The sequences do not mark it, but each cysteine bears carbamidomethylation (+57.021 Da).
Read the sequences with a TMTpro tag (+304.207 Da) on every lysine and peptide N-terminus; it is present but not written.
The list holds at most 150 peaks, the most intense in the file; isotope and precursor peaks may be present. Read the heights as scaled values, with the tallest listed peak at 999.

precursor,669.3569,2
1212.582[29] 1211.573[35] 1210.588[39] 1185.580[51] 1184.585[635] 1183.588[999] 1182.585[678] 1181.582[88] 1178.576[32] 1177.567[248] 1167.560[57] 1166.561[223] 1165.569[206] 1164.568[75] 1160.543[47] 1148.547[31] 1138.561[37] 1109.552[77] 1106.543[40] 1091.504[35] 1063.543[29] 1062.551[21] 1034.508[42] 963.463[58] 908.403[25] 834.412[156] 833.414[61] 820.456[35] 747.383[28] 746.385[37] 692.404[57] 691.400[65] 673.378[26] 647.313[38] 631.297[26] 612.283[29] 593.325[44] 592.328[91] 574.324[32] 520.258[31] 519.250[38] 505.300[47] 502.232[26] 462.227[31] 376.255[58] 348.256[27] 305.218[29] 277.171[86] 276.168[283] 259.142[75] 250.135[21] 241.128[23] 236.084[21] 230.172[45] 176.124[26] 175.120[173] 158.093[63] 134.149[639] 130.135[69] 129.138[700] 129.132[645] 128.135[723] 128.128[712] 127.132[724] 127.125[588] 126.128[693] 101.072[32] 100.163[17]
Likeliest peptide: AESVQGGETR
Est. probability: 0.99
Modifications: only the fixed ones | Calculated mass: 1336.6907 Da | Bonds covered: 8 of 9 | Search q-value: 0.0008 | Precursor neutral mass: 1336.699 Da | Order not fixed by the main ion series: G7-E8
Ions assigned: 175.120 [y1]; 276.168 [y2]; 462.227 [y4]; 519.250 [y5]; 647.313 [y6]; 746.385 [y7]; 833.414 [y8]; 376.255 [b1]; 505.300 [b2]; 592.328 [b3]; 691.400 [b4]; 1062.551 [b8]; 158.093 [y1-NH3]; 259.142 [y2-NH3]; 502.232 [y5-NH3]; 574.324 [b3-H2O]; 673.378 [b4-H2O]; 348.256 [a1]; 101.072 [imm(Q)]; 305.218 [intact tag]; 126.128 [reporter]; 127.125 [reporter]; 127.132 [reporter]; 128.128 [reporter]; 128.135 [reporter]; 129.132 [reporter]; 129.138 [reporter]; 130.135 [reporter]; 134.149 [reporter]; 176.124 [y1 iso1]; 277.171 [y2 iso1]; 593.325 [b3 iso1]; 692.404 [b4 iso1]; 747.383 [y7 iso1]

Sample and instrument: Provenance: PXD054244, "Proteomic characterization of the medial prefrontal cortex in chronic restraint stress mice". The sample is from Mus musculus. Experimental condition: material: medial prefrontal cortex. Enzyme used for proteolysis: trypsin. Acquisition instrument: Orbitrap Fusion Lumos.